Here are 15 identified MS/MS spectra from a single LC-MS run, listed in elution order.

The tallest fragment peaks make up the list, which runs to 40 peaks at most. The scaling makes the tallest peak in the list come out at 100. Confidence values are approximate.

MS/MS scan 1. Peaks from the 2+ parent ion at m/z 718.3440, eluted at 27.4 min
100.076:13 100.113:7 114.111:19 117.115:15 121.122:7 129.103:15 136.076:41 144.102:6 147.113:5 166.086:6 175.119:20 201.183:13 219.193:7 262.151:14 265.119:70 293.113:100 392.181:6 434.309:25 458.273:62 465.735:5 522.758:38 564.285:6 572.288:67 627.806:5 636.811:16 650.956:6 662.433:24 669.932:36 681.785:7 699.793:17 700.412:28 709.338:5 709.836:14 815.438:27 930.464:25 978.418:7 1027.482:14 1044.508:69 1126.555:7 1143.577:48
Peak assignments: 175.119 y1 | 262.151 y2 | 458.273 y4 | 700.412 y6 | 815.438 y7 | 930.464 y8 | 465.735 y8^2+ | 1044.508 y9 | 522.758 y9^2+ | 1143.577 y10 | 572.288 y10^2+ | 636.811 y11^2+ | 293.113 b2 | 392.181 b3 | 978.418 b8 | 1027.482 y9-NH3 | 1126.555 y10-NH3 | 627.806 y11-H2O^2+ | 265.119 a2 | 709.338 precursor-H2O^2+ | 709.836 precursor-NH3^2+ | 136.076 imm. Y
Rank 1: YEVNDDKNPVSR - very high, 99%
Modifications: none

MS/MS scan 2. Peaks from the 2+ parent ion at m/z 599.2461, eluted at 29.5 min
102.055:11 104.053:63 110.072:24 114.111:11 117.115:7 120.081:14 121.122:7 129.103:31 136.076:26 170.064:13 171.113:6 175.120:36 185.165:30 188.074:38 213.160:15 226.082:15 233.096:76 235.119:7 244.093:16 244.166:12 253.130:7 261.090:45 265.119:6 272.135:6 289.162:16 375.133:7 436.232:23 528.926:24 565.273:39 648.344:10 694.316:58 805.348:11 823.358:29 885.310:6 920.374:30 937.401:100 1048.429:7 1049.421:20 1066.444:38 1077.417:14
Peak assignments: 175.120 y1 | 289.162 y2 | 436.232 y3 | 565.273 y4 | 694.316 y5 | 823.358 y6 | 937.401 y7 | 1066.444 y8 | 261.090 b2 | 375.133 b3 | 272.135 y2-NH3 | 805.348 y6-H2O | 920.374 y7-NH3 | 1048.429 y8-H2O | 1049.421 y8-NH3 | 233.096 a2 | 226.082 internal EN-H2O | 244.093 internal EN | 102.055 imm. E | 104.053 imm. M | 120.081 imm. F
Rank 1: MENEEEFNR - very high, 99%
Modifications: none

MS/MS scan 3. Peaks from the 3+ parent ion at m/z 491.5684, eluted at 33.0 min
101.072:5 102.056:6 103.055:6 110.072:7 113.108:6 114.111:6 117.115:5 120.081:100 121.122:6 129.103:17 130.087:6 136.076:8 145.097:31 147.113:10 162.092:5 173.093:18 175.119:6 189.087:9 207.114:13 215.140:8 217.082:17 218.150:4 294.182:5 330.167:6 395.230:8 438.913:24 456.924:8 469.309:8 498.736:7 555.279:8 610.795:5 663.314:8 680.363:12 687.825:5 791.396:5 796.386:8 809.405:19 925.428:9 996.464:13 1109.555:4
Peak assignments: 147.113 y1 | 796.386 y6 | 925.428 y7 | 996.464 y8 | 498.736 y8^2+ | 1109.555 y9 | 555.279 y9^2+ | 663.314 y11^2+ | 129.103 y1-H2O | 130.087 y1-NH3 | 610.795 y10-H2O^2+ | 207.114 a2 | 189.087 internal SE-CO | 217.082 internal SE | 330.167 internal SEL | 102.056 imm. E | 120.081 imm. F | 136.076 imm. Y
Rank 1: FSELAEDKENYK - very high, 99%
Modifications: none

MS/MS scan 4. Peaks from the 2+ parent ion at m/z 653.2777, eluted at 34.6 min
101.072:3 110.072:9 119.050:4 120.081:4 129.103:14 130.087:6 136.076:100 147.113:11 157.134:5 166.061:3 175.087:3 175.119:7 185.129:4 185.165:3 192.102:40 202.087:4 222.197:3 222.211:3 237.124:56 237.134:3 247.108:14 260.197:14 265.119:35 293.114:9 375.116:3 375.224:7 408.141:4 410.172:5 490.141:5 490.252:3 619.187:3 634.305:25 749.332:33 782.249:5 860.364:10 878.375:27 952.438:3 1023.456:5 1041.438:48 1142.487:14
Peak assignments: 147.113 y1 | 260.197 y2 | 375.224 y3 | 490.252 y4 | 634.305 y6 | 749.332 y7 | 878.375 y8 | 1041.438 y9 | 1142.487 y10 | 265.119 b2 | 129.103 y1-H2O | 130.087 y1-NH3 | 860.364 y8-H2O | 247.108 b2-H2O | 410.172 b3-H2O | 237.124 a2 | 293.114 internal YE | 375.116 internal DGSD | 408.141 internal YED | 136.076 imm. Y
Rank 1: YTYEDGSDDLK - very high, 99%
Modifications: none

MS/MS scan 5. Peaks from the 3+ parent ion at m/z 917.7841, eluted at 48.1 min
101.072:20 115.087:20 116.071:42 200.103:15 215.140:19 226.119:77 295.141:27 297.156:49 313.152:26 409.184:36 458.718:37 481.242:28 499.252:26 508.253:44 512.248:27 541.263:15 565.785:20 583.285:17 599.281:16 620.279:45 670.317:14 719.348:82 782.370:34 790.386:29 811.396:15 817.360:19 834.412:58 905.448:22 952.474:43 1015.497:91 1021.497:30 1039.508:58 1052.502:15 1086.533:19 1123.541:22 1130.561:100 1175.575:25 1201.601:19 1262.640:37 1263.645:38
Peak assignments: 116.071 y1 | 215.140 y2 | 834.412 y8 | 905.448 y9 | 1130.561 y11 | 565.785 y11^2+ | 1201.601 y12 | 499.252 b6 | 782.370 b9 | 952.474 b11 | 1039.508 b12 | 719.348 y7-H2O | 1015.497 y10-H2O | 508.253 y10-H2O^2+ | 297.156 b4-H2O | 481.242 b6-H2O | 1021.497 b12-H2O | 200.103 internal AQ | 226.119 internal PQ | 295.141 internal SPQ-H2O | 313.152 internal SPQ | 512.248 internal PQSAQ | 541.263 internal PGEGIS | 583.285 internal PQSAQA | 620.279 internal PGDNHV | 101.072 imm. Q
Rank 1: VASGPSPGEGISPQSAQAPQAPGDNHVVP - high, 90%
Modifications: none

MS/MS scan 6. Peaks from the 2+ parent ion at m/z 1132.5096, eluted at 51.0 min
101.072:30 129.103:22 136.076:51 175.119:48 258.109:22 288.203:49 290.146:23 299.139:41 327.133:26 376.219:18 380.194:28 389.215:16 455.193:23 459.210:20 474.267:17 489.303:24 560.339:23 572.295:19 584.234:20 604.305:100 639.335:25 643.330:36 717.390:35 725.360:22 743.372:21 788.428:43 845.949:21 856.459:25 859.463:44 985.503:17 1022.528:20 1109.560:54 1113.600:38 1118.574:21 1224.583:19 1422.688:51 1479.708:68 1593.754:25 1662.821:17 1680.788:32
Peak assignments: 175.119 y1 | 290.146 y2 | 389.215 y3 | 604.305 y5 | 717.390 y6 | 788.428 y7 | 859.463 y8 | 1022.528 y9 | 1109.560 y10 | 1224.583 y11 | 1422.688 y13 | 1479.708 y14 | 1593.754 y15 | 1680.788 y16 | 327.133 b2 | 455.193 b3 | 584.234 b4 | 299.139 a2 | 258.109 internal QE | 101.072 imm. Q | 136.076 imm. Y
Rank 1: YYQESNGPTDSYAAISQVDR - very high, 99%
Modifications: none

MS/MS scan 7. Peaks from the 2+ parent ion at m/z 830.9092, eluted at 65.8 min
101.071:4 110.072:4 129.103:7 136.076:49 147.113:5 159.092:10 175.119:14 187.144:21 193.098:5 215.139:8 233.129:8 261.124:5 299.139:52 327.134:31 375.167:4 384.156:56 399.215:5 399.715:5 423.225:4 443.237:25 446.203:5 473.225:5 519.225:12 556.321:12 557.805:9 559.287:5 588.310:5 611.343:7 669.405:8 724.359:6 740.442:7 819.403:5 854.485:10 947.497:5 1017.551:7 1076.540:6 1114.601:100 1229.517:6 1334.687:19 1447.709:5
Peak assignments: 175.119 y1 | 443.237 y4 | 556.321 y5 | 669.405 y6 | 740.442 y7 | 854.485 y8 | 1017.551 y9 | 1114.601 y10 | 557.805 y10^2+ | 1334.687 y12 | 327.134 b2 | 384.156 b3 | 299.139 a2 | 233.129 internal YP-CO | 261.124 internal YP | 375.167 internal PYN | 446.203 internal PYNA | 559.287 internal PYNAL | 136.076 imm. Y
Rank 1: YYGYPYNALIGPNR - very high, 99%
Modifications: none

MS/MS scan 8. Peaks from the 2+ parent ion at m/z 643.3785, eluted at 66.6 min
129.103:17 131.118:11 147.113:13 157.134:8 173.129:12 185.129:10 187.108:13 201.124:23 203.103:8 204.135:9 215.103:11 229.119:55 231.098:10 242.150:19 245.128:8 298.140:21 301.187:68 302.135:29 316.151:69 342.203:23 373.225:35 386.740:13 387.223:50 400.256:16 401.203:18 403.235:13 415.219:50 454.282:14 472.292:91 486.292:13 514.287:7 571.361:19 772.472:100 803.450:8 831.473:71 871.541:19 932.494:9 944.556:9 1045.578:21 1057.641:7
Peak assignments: 147.113 y1 | 204.135 y2 | 301.187 y3 | 400.256 y4 | 772.472 y7 | 386.740 y7^2+ | 871.541 y8 | 201.124 b2 | 316.151 b3 | 415.219 b4 | 514.287 b5 | 129.103 y1-H2O | 187.108 y2-NH3 | 298.140 b3-H2O | 173.129 a2 | 387.223 a4 | 486.292 a5 | 215.103 internal DV | 245.128 internal PF | 302.135 internal SDV | 373.225 internal PFK | 401.203 internal SDVV | 472.292 internal VPFK
Rank 1: LSDVVPFKVPGK - very high, 99%
Modifications: none

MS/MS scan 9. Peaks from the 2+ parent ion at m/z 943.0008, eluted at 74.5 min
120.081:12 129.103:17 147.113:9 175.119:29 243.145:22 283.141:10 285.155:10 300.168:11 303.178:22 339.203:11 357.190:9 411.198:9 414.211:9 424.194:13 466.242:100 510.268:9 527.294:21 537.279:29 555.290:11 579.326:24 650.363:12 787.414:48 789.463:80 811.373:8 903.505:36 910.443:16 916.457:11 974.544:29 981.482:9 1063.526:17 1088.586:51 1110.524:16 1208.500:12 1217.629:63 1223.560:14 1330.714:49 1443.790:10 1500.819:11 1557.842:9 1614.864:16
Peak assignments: 175.119 y1 | 303.178 y2 | 466.242 y3 | 579.326 y4 | 789.463 y6 | 903.505 y7 | 974.544 y8 | 1088.586 y9 | 1217.629 y10 | 1330.714 y11 | 1443.790 y12 | 1500.819 y13 | 1557.842 y14 | 1614.864 y15 | 555.290 b8 | 424.194 b7-H2O | 537.279 b8-H2O | 650.363 b9-H2O | 527.294 a8 | 283.141 internal ANP | 285.155 internal GGGL
Rank 1: GGGVGGGLLENANPLIYQR - very high, 99%
Modifications: none

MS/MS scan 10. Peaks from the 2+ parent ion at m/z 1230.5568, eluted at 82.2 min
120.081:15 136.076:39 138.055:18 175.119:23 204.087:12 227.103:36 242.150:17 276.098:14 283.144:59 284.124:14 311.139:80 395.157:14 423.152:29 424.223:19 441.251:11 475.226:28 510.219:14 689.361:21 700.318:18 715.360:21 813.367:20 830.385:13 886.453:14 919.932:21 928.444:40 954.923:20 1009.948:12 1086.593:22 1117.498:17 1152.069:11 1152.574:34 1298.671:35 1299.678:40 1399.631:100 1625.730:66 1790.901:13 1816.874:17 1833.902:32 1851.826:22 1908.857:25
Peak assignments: 715.360 y5 | 830.385 y6 | 1117.498 y9 | 1399.631 y12 | 700.318 y12^2+ | 1625.730 y14 | 813.367 y14^2+ | 1851.826 y16 | 1908.857 y17 | 954.923 y17^2+ | 311.139 b2 | 424.223 b3 | 1009.948 y18-H2O^2+ | 283.144 a2 | 227.103 internal PE | 242.150 internal LQ | 284.124 internal GPE | 120.081 imm. F | 136.076 imm. Y
Rank 1: FYLQGPEPEPGQGTEDRFVMY - high, 90%
Modifications: none

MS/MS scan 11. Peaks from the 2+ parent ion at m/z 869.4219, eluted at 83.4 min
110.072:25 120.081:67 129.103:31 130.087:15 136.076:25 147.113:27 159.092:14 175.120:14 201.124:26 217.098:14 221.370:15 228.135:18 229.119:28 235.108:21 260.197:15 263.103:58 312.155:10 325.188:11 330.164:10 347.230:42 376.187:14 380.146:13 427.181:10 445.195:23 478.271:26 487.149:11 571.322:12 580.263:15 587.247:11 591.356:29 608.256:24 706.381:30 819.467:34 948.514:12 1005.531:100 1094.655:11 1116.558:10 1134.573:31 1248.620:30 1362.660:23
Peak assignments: 147.113 y1 | 260.197 y2 | 347.230 y3 | 478.271 y4 | 591.356 y5 | 706.381 y6 | 819.467 y7 | 948.514 y8 | 1005.531 y9 | 1134.573 y10 | 1248.620 y11 | 1362.660 y12 | 263.103 b2 | 376.187 b3 | 129.103 y1-H2O | 130.087 y1-NH3 | 1116.558 y10-H2O | 587.247 b5-NH3 | 235.108 a2 | 201.124 internal SL | 228.135 internal LN | 229.119 internal DL | 120.081 imm. F
Rank 1: FDLNNEGEIDLMSLK - very high, 99%
Modifications: none

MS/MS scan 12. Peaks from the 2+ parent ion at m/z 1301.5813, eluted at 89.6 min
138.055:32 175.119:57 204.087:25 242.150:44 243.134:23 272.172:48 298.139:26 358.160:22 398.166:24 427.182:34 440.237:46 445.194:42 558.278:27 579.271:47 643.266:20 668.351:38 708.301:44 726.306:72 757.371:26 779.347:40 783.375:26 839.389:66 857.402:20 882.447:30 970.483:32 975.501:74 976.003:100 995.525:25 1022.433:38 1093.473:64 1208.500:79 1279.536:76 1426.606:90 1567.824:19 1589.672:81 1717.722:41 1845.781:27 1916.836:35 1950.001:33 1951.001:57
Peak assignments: 175.119 y1 | 579.271 y4 | 779.347 y6 | 1022.433 y8 | 1093.473 y9 | 1208.500 y10 | 1279.536 y11 | 1426.606 y12 | 1589.672 y13 | 1717.722 y14 | 1845.781 y15 | 1916.836 y16 | 243.134 b2 | 358.160 b3 | 445.194 b4 | 558.278 b5 | 757.371 b7 | 427.182 b4-H2O | 242.150 internal LQ
Rank 1: LEDSLQAQQYFADANEAESWMR - very high, 99%
Modifications: none

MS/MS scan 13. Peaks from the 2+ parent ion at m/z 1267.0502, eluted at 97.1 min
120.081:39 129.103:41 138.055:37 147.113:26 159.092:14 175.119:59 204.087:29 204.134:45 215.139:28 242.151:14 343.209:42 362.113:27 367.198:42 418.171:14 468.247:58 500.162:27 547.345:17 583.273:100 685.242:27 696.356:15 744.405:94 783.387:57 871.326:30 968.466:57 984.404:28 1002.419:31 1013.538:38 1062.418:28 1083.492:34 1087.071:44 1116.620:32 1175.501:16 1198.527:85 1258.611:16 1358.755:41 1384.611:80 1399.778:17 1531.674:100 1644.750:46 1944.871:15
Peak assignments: 147.113 y1 | 204.134 y2 | 367.198 y3 | 468.247 y4 | 583.273 y5 | 696.356 y6 | 783.387 y7 | 968.466 y9 | 1083.492 y10 | 1198.527 y11 | 1384.611 y12 | 1531.674 y13 | 1644.750 y14 | 1944.871 y17 | 1002.419 b10 | 129.103 y1-H2O | 500.162 b5-H2O | 685.242 b8-H2O | 871.326 b9-H2O | 984.404 b10-H2O | 120.081 imm. F | 159.092 imm. W
Rank 1: DDEGTAGGWLFWDDGQSIDTYGK - high, 90%
Modifications: none

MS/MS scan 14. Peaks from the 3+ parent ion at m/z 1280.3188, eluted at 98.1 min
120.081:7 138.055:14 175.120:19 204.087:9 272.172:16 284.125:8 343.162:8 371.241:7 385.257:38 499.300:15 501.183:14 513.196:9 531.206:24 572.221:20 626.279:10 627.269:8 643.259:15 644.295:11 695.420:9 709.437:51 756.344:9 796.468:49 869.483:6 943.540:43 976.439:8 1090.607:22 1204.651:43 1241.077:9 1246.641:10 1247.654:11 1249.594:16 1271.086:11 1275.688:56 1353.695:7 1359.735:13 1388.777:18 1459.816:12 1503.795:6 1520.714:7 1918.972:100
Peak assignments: 175.120 y1 | 385.257 y3 | 499.300 y4 | 709.437 y6 | 796.468 y7 | 943.540 y8 | 1090.607 y9 | 1204.651 y10 | 1275.688 y11 | 1388.777 y12 | 1503.795 y13 | 1918.972 y17 | 343.162 internal NDI | 120.081 imm. F
Rank 1: SGFHGGHFVHMRGLPFRATENDIANFFSPLNPIR - high, 90%
Modifications: none

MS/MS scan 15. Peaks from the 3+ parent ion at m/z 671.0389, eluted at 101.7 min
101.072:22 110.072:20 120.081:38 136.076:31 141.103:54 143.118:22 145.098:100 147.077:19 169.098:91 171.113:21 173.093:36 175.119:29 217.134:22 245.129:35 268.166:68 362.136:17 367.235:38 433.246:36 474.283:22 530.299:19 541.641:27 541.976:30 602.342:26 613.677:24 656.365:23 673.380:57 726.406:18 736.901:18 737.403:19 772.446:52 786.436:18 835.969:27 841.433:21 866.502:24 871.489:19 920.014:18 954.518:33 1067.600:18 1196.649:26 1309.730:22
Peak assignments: 433.246 y4 | 726.406 y6 | 841.433 y7 | 954.518 y8 | 1067.600 y9 | 1196.649 y10 | 1309.730 y11 | 736.901 y12^2+ | 786.436 y13^2+ | 835.969 y14^2+ | 871.489 y15^2+ | 920.014 y16^2+ | 613.677 y16^3+ | 173.093 b2 | 171.113 y2-H2O | 145.098 a2 | 268.166 internal PAV | 367.235 internal PAVV | 530.299 internal PAVVY | 110.072 imm. H | 120.081 imm. F | 136.076 imm. Y | 737.403 y12^2+ M+1
Rank 1: TAPAVVYIEILDRHPFLG - very high, 99%
Modifications: none

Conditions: Source organism: Homo sapiens. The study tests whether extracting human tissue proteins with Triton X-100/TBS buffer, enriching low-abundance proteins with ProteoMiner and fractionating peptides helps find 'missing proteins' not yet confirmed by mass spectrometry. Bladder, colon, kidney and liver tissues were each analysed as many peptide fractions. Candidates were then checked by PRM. Fragmentation method: HCD.